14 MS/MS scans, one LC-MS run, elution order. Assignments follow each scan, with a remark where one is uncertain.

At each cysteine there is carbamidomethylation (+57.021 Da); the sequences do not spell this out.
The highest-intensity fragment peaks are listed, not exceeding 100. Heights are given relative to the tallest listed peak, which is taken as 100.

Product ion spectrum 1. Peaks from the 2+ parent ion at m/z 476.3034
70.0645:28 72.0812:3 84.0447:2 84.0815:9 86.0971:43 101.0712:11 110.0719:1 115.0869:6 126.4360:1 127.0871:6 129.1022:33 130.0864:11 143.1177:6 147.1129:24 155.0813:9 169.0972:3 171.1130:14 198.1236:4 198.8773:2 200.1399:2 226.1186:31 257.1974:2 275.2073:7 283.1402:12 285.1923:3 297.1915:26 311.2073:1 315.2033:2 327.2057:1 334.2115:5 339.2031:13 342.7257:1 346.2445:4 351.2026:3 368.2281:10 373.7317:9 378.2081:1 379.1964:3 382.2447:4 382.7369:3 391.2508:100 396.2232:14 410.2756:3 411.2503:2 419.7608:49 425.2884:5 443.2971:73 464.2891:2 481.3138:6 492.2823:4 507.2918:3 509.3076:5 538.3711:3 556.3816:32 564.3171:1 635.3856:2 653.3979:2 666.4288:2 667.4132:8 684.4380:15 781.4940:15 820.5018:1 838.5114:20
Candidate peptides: {"LGPQIPAKK": "99%"}
PTMs: none | Mass error: +1.0 ppm | Bond coverage: 8 of 8 | Observed mass: 950.592 Da
Assigned peaks:
70.0645 immonium P
84.0447 immonium Q-NH3
84.0815 immonium K-NH3
86.0971 immonium L/I
101.0712 immonium Q
127.0871 internal-GP-CO
129.1022 y1-H2O
130.0864 y1-NH3
143.1177 a2
147.1129 y1
155.0813 internal-GP
169.0972 internal-PA
171.1130 b2
198.1236 internal-PQ-CO
200.1399 internal-AK
226.1186 internal-PQ
257.1974 y2-H2O
275.2073 y2
283.1402 internal-GPQ
297.1915 internal-PAK
334.2115 y6-NH3(2+)
339.2031 internal-PQI
342.7257 y6(2+)
346.2445 y3
368.2281 a4
379.1964 b4-NH3
382.7369 y7-NH3(2+)
391.2508 y7(2+)
396.2232 b4
410.2756 internal-IPAK
411.2503 y8-NH3(2+)
419.7608 y8(2+)
425.2884 y4-H2O
443.2971 y4
481.3138 a5
492.2823 b5-NH3
507.2918 internal-PQIPA
509.3076 b5
556.3816 y5
635.3856 internal-PQIPAK
667.4132 y6-NH3
684.4380 y6
781.4940 y7
838.5114 y8

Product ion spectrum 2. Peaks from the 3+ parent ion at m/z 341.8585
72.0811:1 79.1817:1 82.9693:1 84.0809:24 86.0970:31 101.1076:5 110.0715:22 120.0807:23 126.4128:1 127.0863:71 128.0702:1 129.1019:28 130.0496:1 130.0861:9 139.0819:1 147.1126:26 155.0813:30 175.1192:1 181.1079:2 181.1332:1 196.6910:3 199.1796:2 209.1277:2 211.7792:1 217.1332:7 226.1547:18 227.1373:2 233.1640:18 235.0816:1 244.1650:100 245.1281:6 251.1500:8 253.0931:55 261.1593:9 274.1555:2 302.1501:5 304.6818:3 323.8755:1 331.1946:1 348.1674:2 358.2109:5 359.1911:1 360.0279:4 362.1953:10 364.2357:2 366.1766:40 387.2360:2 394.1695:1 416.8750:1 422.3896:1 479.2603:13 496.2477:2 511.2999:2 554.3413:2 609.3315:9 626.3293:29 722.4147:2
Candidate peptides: {"GPFIIHDPK": "99%"}
PTMs: none | Mass error: -1.2 ppm | Bond coverage: 7 of 8 | Observed mass: 1022.554 Da
Assigned peaks:
84.0809 immonium K-NH3
86.0970 immonium L/I
101.1076 immonium K
110.0715 immonium H
120.0807 immonium F
127.0863 a2
129.1019 y1-H2O
130.0861 y1-NH3
147.1126 y1
155.0813 b2
217.1332 internal-PF-CO
226.1547 y2-H2O
227.1373 y2-NH3
233.1640 internal-FI-CO
244.1650 y2
245.1281 internal-PF
251.1500 internal-IH
253.0931 internal-HD
261.1593 internal-FI
274.1555 a3
302.1501 b3
358.2109 internal-PFI
359.1911 y3
364.2357 internal-IIH
366.1766 internal-IHD
479.2603 internal-IIHD
496.2477 y4
511.2999 internal-FIIH
609.3315 y5
722.4147 y6

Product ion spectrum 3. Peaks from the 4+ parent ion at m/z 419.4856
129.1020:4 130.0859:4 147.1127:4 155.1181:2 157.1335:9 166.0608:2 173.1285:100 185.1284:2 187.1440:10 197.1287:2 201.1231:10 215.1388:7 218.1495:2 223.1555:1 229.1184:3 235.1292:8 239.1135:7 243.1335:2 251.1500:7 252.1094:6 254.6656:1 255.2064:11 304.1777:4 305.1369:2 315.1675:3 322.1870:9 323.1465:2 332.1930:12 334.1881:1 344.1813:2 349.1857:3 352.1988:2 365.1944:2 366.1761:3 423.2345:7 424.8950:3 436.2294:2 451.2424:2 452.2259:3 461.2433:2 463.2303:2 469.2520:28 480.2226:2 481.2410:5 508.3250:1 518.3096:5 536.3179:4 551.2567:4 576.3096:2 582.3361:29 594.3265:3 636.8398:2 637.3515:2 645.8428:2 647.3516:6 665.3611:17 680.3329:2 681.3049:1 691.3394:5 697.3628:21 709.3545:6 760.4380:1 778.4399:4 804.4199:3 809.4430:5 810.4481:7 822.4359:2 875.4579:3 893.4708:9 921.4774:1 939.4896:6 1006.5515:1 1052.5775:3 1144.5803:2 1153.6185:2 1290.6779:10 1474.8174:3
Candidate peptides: {"SIALHTLEIDIHNAK": "99%"}
PTMs: none | Mass error: +1.9 ppm | Bond coverage: 12 of 14 | Observed mass: 1673.913 Da
Assigned peaks:
129.1020 y1-H2O
130.0859 y1-NH3
147.1127 y1
157.1335 internal-IA-CO
173.1285 a2
185.1284 internal-IA
187.1440 internal-TL-CO
197.1287 internal-TL-H2O
201.1231 b2
215.1388 internal-TL
218.1495 y2
223.1555 internal-LH-CO
229.1184 internal-ID
235.1292 y4(2+)
239.1135 internal-HT
243.1335 internal-LE
251.1500 internal-LH
252.1094 internal-HN
315.1675 y3-NH3
322.1870 internal-ALH
323.1465 internal-HNA
332.1930 y3
334.1881 internal-LHT-H2O
344.1813 internal-TLE
349.1857 y6(2+)
352.1988 internal-LHT
365.1944 internal-IHN
366.1761 internal-DIH
423.2345 internal-ALHT
436.2294 internal-IHNA
451.2424 y4-H2O
452.2259 y4-NH3
461.2433 y8-H2O(2+)
469.2520 y4
480.2226 internal-DIHN
481.2410 internal-HTLE
582.3361 y5
636.8398 y11-H2O(2+)
645.8428 y11(2+)
680.3329 y6-NH3
697.3628 y6
810.4481 y7
921.4774 y8-H2O
939.4896 y8
1052.5775 y9
1153.6185 y10
1290.6779 y11

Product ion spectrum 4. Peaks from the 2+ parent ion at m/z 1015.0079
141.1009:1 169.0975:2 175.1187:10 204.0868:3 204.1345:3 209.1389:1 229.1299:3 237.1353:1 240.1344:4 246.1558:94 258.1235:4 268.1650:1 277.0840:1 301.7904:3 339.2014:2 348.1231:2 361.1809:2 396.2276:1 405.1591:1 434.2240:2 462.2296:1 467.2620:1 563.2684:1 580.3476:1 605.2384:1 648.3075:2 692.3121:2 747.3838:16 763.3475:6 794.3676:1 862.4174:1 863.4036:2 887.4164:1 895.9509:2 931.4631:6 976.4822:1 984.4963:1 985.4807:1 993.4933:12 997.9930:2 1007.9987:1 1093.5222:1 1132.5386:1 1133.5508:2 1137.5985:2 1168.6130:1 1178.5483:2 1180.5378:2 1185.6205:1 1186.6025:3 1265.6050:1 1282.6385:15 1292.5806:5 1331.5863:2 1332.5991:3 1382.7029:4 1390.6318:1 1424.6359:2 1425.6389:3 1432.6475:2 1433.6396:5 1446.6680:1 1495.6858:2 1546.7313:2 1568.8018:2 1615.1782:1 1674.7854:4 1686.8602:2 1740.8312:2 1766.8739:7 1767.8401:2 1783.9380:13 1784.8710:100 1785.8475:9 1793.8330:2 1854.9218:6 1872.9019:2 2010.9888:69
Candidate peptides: {"APAVGALTSENRDVWTDAR": "99%"}
PTMs: none | Mass error: -0.6 ppm | Bond coverage: 14 of 18 | Observed mass: 2028.001 Da
Assigned peaks:
141.1009 a2
169.0975 b2
175.1187 y1
229.1299 y2-NH3
240.1344 b3
246.1558 y2
268.1650 internal-PAV
339.2014 b4
361.1809 y3
396.2276 b5
462.2296 y4
467.2620 b6
580.3476 b7
648.3075 y5
747.3838 y6
862.4174 y7
993.4933 b11-H2O
1132.5386 y9
1265.6050 b13-NH3
1282.6385 b13
1331.5863 y11-NH3
1432.6475 y12-NH3
1854.9218 b18

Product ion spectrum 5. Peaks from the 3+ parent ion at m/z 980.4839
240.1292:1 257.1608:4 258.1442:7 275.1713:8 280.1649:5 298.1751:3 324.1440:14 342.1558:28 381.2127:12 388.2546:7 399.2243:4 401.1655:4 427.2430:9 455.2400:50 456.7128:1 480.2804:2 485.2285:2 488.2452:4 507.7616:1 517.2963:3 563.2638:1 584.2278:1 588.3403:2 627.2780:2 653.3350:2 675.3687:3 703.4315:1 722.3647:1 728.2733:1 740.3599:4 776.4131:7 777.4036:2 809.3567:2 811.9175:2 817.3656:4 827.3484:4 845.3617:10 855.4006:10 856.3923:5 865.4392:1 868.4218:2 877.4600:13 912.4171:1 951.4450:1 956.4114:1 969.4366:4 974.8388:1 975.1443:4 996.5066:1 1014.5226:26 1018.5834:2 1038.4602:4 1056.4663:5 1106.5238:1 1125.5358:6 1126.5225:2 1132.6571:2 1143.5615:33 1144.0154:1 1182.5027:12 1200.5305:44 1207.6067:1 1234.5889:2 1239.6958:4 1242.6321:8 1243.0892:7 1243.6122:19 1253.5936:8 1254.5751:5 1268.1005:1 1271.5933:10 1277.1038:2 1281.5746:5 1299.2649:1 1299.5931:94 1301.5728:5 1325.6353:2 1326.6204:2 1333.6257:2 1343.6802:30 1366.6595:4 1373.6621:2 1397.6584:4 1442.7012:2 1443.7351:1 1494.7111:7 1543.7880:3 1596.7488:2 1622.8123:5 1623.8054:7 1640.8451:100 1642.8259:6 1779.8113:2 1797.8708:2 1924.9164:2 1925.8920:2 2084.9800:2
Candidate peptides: {"HGFLPTSDGGSSGVPTVTVEHTTSAELQK": "99%"}
PTMs: none | Mass error: -0.3 ppm | Bond coverage: 22 of 28 | Observed mass: 2938.430 Da
Assigned peaks:
257.1608 y2-H2O
258.1442 y2-NH3
275.1713 y2
280.1649 internal-VPT-H2O
298.1751 internal-VPT
324.1440 b3-H2O
342.1558 b3
388.2546 y3
399.2243 internal-LPTS
401.1655 internal-PTSD
427.2430 a4
455.2400 b4
456.7128 b9(2+)
485.2285 b10(2+)
507.7616 y9(2+)
517.2963 y4
588.3403 y5
653.3350 b6
675.3687 y6
722.3647 b7-H2O
740.3599 b7
776.4131 y7
811.9175 y15-H2O(2+)
855.4006 b8
877.4600 y8
912.4171 b9
951.4450 b10-H2O
969.4366 b10
996.5066 y9-H2O
1014.5226 y9
1038.4602 b11-H2O
1056.4663 b11
1125.5358 y10-H2O
1126.5225 y10-NH3
1143.5615 y10
1182.5027 b13-H2O
1200.5305 b13
1234.5889 y25-NH3(2+)
1242.6321 y11
1243.0892 y25(2+)
1271.5933 a14
1281.5746 b14-H2O
1299.5931 b14
1343.6802 y12
1543.7880 y14
1596.7488 b17
1622.8123 y15-H2O
1623.8054 y15-NH3
1640.8451 y15
1925.8920 b20

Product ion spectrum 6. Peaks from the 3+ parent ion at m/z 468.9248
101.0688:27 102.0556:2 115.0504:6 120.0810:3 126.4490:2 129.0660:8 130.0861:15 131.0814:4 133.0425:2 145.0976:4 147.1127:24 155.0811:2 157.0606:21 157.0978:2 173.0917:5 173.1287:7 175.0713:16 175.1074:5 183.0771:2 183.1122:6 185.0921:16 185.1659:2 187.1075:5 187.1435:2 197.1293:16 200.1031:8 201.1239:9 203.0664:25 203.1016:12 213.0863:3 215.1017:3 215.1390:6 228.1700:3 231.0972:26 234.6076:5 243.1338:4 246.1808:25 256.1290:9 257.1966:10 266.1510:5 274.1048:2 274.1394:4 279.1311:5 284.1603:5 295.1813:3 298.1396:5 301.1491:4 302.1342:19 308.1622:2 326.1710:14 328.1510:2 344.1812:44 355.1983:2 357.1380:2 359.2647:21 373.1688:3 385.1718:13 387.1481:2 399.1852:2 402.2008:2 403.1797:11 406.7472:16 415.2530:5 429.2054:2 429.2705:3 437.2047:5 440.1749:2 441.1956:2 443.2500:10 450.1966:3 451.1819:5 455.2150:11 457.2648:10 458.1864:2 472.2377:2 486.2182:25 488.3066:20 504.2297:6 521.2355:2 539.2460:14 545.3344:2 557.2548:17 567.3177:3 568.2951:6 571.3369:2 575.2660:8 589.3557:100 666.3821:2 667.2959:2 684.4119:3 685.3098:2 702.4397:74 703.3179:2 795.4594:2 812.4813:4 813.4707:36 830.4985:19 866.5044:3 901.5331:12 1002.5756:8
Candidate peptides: {"SDVTTAQITELVK": "99%"}
PTMs: none | Mass error: +1.3 ppm | Bond coverage: 11 of 12 | Observed mass: 1403.753 Da
Assigned peaks:
102.0556 immonium E
130.0861 y1-NH3
145.0976 internal-TA-CO
147.1127 y1
155.0811 internal-TA-H2O
173.0917 internal-TA
173.1287 internal-VT-CO
175.0713 a2
175.1074 internal-TT-CO
183.1122 internal-VT-H2O
185.0921 internal-TT-H2O
187.1075 internal-DV-CO
187.1435 internal-IT-CO
197.1293 internal-IT-H2O
200.1031 internal-AQ
201.1239 internal-VT
203.0664 b2
203.1016 internal-TT
213.0863 internal-TE-H2O
215.1017 internal-DV
215.1390 internal-IT
228.1700 y2-H2O
231.0972 internal-TE
243.1338 internal-EL
246.1808 y2
274.1394 a3
295.1813 y5(2+)
301.1491 internal-TAQ
302.1342 b3
326.1710 internal-ITE-H2O
344.1812 internal-ITE
359.2647 y3
385.1718 b4-H2O
402.2008 internal-TTAQ
403.1797 b4
406.7472 y7-H2O(2+)
443.2500 internal-TELV
457.2648 internal-ITEL
472.2377 internal-QITE
486.2182 b5-H2O
488.3066 y4
504.2297 b5
557.2548 b6-H2O
575.2660 b6
589.3557 y5
685.3098 b7-H2O
702.4397 y6
703.3179 b7
812.4813 y7-H2O
813.4707 y7-NH3
830.4985 y7
901.5331 y8
1002.5756 y9

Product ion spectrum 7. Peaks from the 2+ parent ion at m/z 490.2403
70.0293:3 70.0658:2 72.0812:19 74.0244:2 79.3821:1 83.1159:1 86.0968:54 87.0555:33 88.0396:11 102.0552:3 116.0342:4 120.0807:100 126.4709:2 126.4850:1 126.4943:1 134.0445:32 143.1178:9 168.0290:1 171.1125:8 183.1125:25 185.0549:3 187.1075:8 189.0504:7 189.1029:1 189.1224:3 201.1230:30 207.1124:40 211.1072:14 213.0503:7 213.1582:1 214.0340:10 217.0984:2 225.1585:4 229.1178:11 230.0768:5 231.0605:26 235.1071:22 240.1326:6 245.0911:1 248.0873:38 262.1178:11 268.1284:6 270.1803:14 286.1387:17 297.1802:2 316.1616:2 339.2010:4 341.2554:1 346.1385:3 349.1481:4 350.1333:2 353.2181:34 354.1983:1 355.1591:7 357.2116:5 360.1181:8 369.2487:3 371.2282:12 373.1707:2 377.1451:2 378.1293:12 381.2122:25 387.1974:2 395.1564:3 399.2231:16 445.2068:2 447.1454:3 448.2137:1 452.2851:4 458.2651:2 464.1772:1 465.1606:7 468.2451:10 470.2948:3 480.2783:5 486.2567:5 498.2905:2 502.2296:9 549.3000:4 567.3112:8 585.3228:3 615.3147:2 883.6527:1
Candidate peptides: {"EVGLVSFND": "99%"}
PTMs: none | Mass error: +0.2 ppm | Bond coverage: 7 of 8 | Observed mass: 978.466 Da
Assigned peaks:
72.0812 immonium V
86.0968 immonium L/I
87.0555 immonium N
88.0396 immonium D
102.0552 a1
116.0342 y1-H2O
120.0807 immonium F
134.0445 y1
143.1178 internal-GL-CO
171.1125 internal-GL
187.1075 internal-VS
201.1230 a2
207.1124 internal-SF-CO
211.1072 b2-H2O
213.1582 internal-LV
217.0984 internal-SF-H2O
229.1178 b2
230.0768 y2-H2O
231.0605 y2-NH3
235.1071 internal-SF
248.0873 y2
262.1178 internal-FN
268.1284 b3-H2O
270.1803 internal-VGL
286.1387 b3
349.1481 internal-SFN
357.2116 internal-GLVS
369.2487 internal-VGLV
371.2282 a4
377.1451 y3-H2O
378.1293 y3-NH3
381.2122 b4-H2O
395.1564 y3
399.2231 b4
464.1772 y4-H2O
465.1606 y4-NH3
470.2948 a5
480.2783 b5-H2O
498.2905 b5
567.3112 b6-H2O
585.3228 b6

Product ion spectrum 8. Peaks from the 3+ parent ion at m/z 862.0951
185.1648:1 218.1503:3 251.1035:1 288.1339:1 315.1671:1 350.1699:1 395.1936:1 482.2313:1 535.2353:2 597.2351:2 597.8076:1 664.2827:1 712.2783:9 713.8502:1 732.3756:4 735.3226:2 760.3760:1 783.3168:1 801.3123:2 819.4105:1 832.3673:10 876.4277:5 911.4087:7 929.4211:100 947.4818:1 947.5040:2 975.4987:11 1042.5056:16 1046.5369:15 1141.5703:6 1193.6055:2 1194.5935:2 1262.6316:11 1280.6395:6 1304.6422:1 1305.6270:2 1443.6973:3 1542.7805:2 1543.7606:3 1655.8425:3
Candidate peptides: {"NVHNGPISGVAFSYVIPPAESDDAK": "99%"}
PTMs: none | Mass error: +1.1 ppm | Bond coverage: 15 of 24 | Observed mass: 2583.263 Da
Assigned peaks:
218.1503 y2
251.1035 internal-SY
315.1671 y3-H2O
350.1699 internal-SYV
395.1936 internal-PPAE
535.2353 y5
664.2827 y6
713.8502 b14-NH3(2+)
732.3756 b7
735.3226 y7
819.4105 b8
832.3673 y8
876.4277 b9
911.4087 y9-H2O
929.4211 y9
947.5040 a10
975.4987 b10
1042.5056 y10
1046.5369 b11
1141.5703 y11
1193.6055 b12
1262.6316 b13-H2O
1280.6395 b13
1304.6422 y12
1443.6973 b14
1542.7805 b15
1655.8425 b16

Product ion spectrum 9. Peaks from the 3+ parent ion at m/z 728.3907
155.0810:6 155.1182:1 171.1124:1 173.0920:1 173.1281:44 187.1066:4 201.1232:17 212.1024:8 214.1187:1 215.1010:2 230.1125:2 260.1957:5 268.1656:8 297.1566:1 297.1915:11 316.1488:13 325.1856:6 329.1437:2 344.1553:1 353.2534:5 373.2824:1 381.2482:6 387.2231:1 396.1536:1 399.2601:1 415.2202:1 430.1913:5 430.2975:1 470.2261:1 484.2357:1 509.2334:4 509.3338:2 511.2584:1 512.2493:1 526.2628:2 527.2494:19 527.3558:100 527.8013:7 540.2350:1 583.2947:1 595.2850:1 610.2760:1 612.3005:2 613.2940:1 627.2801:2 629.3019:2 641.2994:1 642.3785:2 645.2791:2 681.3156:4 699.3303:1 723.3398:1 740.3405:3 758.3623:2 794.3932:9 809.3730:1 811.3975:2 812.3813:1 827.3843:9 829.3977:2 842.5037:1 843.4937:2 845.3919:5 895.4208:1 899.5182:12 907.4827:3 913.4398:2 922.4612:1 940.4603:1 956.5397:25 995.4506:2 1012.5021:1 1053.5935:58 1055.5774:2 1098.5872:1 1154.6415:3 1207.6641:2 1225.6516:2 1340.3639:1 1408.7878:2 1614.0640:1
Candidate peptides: {"TVDVNTQSLATPGGISDPGLIK": "99%"}
PTMs: none | Mass error: +1.0 ppm | Bond coverage: 15 of 21 | Observed mass: 2182.150 Da
Assigned peaks:
155.0810 internal-PG
171.1124 internal-GI
173.0920 internal-AT
173.1281 a2
187.1066 internal-VD-CO
201.1232 b2
212.1024 internal-PGG
214.1187 internal-VN
215.1010 internal-VD
230.1125 internal-TQ
260.1957 y2
268.1656 internal-PGL
316.1488 b3
325.1856 internal-PGGI
329.1437 internal-DVN
344.1553 internal-NTQ
373.2824 y3
381.2482 internal-PGLI
387.2231 a4
415.2202 b4
430.1913 internal-DVNT
430.2975 y4
511.2584 b5-H2O
527.3558 y5
612.3005 b6-H2O
613.2940 b6-NH3
642.3785 y6
758.3623 b7
827.3843 b8-H2O
842.5037 y8
845.3919 b8
899.5182 y9
940.4603 b9-H2O
956.5397 y10
1012.5021 b10-NH3
1053.5935 y11
1154.6415 y12
1207.6641 y13-H2O
1408.7878 y15-NH3

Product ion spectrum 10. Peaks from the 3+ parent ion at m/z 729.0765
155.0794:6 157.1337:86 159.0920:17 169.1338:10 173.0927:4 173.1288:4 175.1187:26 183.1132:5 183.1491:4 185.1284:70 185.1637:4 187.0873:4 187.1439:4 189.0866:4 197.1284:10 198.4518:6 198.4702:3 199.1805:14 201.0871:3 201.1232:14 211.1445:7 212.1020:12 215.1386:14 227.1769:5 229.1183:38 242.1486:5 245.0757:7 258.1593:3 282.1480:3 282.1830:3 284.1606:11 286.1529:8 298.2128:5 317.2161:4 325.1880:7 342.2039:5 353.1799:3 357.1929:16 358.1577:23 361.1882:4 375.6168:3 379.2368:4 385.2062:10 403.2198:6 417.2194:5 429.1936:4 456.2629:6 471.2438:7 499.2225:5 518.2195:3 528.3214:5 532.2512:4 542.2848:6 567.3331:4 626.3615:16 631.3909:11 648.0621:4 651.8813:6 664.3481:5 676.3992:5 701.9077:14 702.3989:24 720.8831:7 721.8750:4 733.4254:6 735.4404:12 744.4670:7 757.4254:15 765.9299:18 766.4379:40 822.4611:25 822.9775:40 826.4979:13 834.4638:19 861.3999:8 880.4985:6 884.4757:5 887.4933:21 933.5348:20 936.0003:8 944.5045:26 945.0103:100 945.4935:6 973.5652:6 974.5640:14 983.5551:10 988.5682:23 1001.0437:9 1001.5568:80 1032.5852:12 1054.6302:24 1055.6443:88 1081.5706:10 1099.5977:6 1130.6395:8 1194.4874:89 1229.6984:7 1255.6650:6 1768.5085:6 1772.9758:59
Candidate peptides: {"ALLDELQTTTVSELVQLRR": "90%"}
PTMs: none | Mass error: -1.7 ppm | Bond coverage: 8 of 18 | Observed mass: 2184.208 Da
Assigned peaks:
157.1337 a2
175.1187 y1
185.1284 b2
298.2128 b3
342.2039 internal-LLD
358.1577 internal-LDE
403.2198 internal-TTTV
471.2438 internal-LLDE
542.2848 b5
701.9077 y12(2+)
757.4254 y13-NH3(2+)
765.9299 y13(2+)
822.4611 y14(2+)
884.4757 b8
936.0003 y16-NH3(2+)
944.5045 y16(2+)
983.5551 y8-NH3
1001.0437 y17(2+)
1255.6650 b12-NH3
1772.9758 y15

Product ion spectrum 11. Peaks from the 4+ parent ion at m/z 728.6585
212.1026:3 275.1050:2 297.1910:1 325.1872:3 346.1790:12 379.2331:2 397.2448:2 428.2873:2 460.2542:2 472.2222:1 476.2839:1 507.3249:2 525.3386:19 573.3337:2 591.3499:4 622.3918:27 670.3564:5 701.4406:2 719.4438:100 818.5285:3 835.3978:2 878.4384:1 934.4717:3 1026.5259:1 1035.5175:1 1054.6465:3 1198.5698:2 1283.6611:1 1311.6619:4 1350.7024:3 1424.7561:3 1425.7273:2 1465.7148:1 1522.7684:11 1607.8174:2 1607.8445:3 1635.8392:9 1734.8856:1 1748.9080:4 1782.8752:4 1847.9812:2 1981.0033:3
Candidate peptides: {"VVM[+15.9949]PNIYASNGLIHAVDGILVPPPPALK": "90%"}
PTMs: oxidation on M3 | Mass error: +0.3 ppm | Bond coverage: 8 of 27 | Observed mass: 2910.605 Da
Assigned peaks:
212.1026 internal-PN
325.1872 internal-PNI
346.1790 b3
379.2331 b4-CH4SO
428.2873 y4
460.2542 internal-PPPPA
472.2222 internal-M[+15.9949]PNI
476.2839 internal-PPPAL
525.3386 y5
622.3918 y6
670.3564 b6
719.4438 y7
934.4717 b18(2+)
1981.0033 b19

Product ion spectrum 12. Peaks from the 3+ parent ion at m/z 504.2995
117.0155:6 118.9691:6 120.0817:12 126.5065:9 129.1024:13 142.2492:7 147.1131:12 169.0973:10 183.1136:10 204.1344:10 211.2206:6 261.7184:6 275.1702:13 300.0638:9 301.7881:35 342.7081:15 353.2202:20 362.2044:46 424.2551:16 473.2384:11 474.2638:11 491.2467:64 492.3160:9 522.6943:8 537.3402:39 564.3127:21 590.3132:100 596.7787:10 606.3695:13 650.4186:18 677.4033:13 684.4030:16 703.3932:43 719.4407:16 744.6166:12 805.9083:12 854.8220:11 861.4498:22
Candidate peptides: {"APAIALLSALVESAGK": "99%"}
PTMs: none | Mass error: +0.0 ppm | Bond coverage: 12 of 15 | Observed mass: 1509.877 Da
Assigned peaks:
129.1024 y1-H2O
147.1131 y1
169.0973 b2
204.1344 y2
275.1702 y3
353.2202 b4
362.2044 y4
424.2551 b5
473.2384 y5-H2O
491.2467 y5
537.3402 b6
590.3132 y6
650.4186 b7
703.3932 y7
719.4407 b8-H2O

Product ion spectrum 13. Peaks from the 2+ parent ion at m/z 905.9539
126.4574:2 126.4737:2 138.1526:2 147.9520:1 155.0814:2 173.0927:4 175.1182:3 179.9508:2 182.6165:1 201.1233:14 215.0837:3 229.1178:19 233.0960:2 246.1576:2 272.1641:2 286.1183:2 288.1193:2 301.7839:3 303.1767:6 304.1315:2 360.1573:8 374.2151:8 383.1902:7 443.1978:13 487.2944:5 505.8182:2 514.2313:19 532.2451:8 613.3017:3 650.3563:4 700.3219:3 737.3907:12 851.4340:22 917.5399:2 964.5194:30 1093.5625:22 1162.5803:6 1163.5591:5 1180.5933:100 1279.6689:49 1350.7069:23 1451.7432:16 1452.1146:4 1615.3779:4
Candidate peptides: {"DLMTAVSELNSYLAGAR": "99%"}
PTMs: none | Mass error: +0.1 ppm | Bond coverage: 15 of 16 | Observed mass: 1809.893 Da
Assigned peaks:
155.0814 internal-TA-H2O
173.0927 internal-TA
175.1182 y1
201.1233 a2
215.0837 internal-MT-H2O
229.1178 b2
233.0960 internal-MT
246.1576 y2
303.1767 y3
304.1315 internal-MTA
360.1573 b3
374.2151 y4
443.1978 b4-H2O
487.2944 y5
514.2313 b5-H2O
532.2451 b5
613.3017 b6-H2O
650.3563 y6
700.3219 b7-H2O
737.3907 y7
851.4340 y8
964.5194 y9
1093.5625 y10
1162.5803 y11-H2O
1163.5591 y11-NH3
1180.5933 y11
1279.6689 y12
1350.7069 y13
1451.7432 y14

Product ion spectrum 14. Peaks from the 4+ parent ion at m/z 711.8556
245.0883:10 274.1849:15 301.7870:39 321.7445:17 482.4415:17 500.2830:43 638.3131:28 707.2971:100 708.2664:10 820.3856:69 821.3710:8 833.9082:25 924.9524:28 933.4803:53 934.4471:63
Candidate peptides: {"[-17.0265]-QETIDHLLPM[+15.9949]FLQM[+15.9949]LKDEFPEVR": "60%", "another sequence or form": "40%"}
Observed mass: 2843.393 Da
Assigned peaks:
274.1849 y2
500.2830 y4
707.2971 b6
820.3856 b7
933.4803 b8

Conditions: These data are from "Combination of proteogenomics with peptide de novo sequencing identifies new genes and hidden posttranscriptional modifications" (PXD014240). Biological source: Sordaria macrospora. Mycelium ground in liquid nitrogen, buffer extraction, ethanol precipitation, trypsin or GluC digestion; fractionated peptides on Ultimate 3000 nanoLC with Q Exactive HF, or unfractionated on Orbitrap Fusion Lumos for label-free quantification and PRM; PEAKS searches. Sample details: strain: R19027 (wild type); genotype: wild type; genome: PRJNA391581; material: mycelium; time: 7 days; medium: BMM liquid medium; method: trypsin digestion, pH 8. Enzymatic digestion was performed using trypsin.